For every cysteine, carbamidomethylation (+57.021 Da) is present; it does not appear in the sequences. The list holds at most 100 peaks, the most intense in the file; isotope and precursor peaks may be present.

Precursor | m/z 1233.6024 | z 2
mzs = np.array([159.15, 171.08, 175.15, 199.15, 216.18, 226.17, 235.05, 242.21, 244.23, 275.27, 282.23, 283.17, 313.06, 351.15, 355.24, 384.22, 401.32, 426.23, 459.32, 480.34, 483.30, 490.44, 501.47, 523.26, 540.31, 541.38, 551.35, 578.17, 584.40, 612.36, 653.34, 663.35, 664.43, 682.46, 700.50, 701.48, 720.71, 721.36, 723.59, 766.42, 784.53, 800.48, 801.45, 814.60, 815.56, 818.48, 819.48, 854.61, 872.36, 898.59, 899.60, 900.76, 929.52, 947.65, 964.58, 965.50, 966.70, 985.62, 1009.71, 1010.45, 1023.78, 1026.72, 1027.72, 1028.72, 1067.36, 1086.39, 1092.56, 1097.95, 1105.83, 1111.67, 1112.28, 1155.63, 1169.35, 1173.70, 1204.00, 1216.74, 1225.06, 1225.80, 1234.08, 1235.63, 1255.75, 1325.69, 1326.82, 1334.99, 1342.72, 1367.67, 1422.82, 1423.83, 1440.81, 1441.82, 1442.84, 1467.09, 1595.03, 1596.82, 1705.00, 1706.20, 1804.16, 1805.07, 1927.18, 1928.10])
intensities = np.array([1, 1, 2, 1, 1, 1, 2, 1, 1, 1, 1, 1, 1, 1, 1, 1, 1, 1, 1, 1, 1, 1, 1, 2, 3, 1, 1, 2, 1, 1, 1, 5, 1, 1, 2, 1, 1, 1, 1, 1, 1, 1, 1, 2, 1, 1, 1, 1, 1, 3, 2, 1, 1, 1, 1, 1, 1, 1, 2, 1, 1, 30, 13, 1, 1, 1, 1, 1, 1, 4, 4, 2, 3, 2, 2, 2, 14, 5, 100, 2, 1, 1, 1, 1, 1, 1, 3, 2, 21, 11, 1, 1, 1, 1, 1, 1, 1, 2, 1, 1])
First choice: EDRFDVHQLANDPYLLPHMR
Assignment confidence: 0.99
Mods: none | Molecular formula: C109H164N32O32S | Calculated monoisotopic mass: 2465.1910 Da | Bonds covered: 13 of 19 | Order not shown by the fragments: F4-D5, H7-A10, P17-M19
Peak assignments:
y8 1026.72
b12 1440.81
precursor-H2O(2+) 1225.06
b12 13C 1441.82
b5 663.35
y18(2+) 1111.67
y4 540.31
y19(2+) 1169.35
b15-H2O(2+) 898.59
y1 175.15
y15 13C 1805.07
y15 1804.16
b5 13C 664.43
y5 653.34
y10 1255.75
b8-NH3 1010.45
b11 1325.69
b16 13C 1928.10
y7 929.52
y6 766.42
y4 13C 541.38
b3 401.32
y14 13C 1706.20
y3-NH3 426.23
b16 1927.18
b3-NH3 384.22
y14 1705.00

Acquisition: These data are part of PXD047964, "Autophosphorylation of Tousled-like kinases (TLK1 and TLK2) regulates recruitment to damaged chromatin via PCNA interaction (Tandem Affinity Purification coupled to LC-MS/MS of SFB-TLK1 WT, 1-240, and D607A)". Material from Homo sapiens was analysed. The sample: strain: HEK293T; material: cells; treatment: tandem affinity purification with SFB-TLK1 bait; extract: streptavidin and S-protein affinity purified complexes. Cleaved with trypsin. The spectra were recorded on Orbitrap Fusion Lumos. Low-resolution MS/MS; allow 0.5 m/z on fragment masses.